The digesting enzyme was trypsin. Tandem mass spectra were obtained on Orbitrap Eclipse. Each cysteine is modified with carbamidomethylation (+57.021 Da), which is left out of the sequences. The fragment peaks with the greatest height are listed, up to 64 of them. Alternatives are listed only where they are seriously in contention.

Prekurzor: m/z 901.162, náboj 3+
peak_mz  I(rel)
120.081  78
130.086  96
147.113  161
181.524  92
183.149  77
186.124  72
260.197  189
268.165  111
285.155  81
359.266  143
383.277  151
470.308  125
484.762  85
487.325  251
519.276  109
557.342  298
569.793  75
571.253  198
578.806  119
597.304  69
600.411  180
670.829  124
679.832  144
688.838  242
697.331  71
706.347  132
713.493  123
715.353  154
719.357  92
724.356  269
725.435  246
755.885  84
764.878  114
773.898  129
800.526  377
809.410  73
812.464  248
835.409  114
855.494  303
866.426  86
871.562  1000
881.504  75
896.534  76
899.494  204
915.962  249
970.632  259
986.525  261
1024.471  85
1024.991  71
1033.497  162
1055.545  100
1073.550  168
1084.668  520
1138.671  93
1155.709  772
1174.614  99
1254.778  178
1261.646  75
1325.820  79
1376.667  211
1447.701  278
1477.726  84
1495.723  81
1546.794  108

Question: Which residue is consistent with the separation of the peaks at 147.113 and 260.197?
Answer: The difference is 113.084, which corresponds to leucine or isoleucine (L/I), residue mass 113.084.

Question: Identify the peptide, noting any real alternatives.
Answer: RILSSPASSSSTSDAVANVASLLQVLK - 99%

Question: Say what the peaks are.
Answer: 147.113 y_1, 260.197 y_2, 359.266 y_3, 487.325 y_4, 600.411 y_5, 713.493 y_6, 800.526 y_7, 871.562 y_8, 970.632 y_9, 1084.668 y_10, 1155.709 y_11, 1254.778 y_12, 1325.820 y_13, 383.277 b_3, 470.308 b_4, 557.342 b_5, 725.435 b_7, 812.464 b_8, 899.494 b_9, 986.525 b_10, 1073.550 b_11, 1174.614 b_12, 1261.646 b_13, 1376.667 b_14, 688.838 b_14^2, 1447.701 b_15, 724.356 b_15^2, 773.898 b_16^2, 809.410 b_17^2, 866.426 b_18^2, 915.962 b_19^2, 130.086 y_1-NH3, 484.762 b_10-H2O^2, 1055.545 b_11-H2O, 578.806 b_12-H2O^2, 679.832 b_14-H2O^2, 715.353 b_15-H2O^2, 764.878 b_16-H2O^2, 285.155 int(VAN)